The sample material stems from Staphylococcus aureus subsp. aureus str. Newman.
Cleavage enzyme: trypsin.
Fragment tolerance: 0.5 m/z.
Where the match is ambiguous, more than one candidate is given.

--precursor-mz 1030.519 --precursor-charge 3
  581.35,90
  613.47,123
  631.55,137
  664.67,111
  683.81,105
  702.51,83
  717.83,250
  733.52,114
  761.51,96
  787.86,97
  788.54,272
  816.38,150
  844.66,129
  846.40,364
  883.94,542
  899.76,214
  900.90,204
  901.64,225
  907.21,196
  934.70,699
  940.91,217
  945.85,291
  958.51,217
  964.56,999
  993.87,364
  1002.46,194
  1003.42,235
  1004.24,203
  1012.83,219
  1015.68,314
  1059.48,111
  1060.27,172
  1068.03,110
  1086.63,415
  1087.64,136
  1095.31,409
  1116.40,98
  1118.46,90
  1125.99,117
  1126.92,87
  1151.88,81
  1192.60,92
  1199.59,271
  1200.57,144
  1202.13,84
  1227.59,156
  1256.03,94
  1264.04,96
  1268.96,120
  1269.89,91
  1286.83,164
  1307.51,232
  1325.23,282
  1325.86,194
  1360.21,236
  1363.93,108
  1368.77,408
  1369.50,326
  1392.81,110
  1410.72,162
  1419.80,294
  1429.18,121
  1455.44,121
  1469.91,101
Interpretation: MKDTQLAQITLTDDSTGAIANPIHLSTAY
Estimated probability: 99%
Molecular formula: C133H217N35O47S
Calculated mass: 3088.5387 Da
Explained intensity: 30%
From protein: homocysteine desulfhydrase (NWMN_0351, A0A0H3KEB2)
Location: 1-29
Measured neutral mass: 3088.535 Da
Order taken from the database: M1-A7, Q8-D13, D14-I19, P22-H24, T27-Y29
Marked peaks: b25^3 883.94; y10 1086.63; b21^2 1095.31; b26^2 1368.77; b24^3 846.40; b19-18^2 993.87; y9 1015.68; b25^2 1325.23; b7 788.54; y8 901.64; y16^2 816.38; b24^2 1268.96; y22^2 1151.88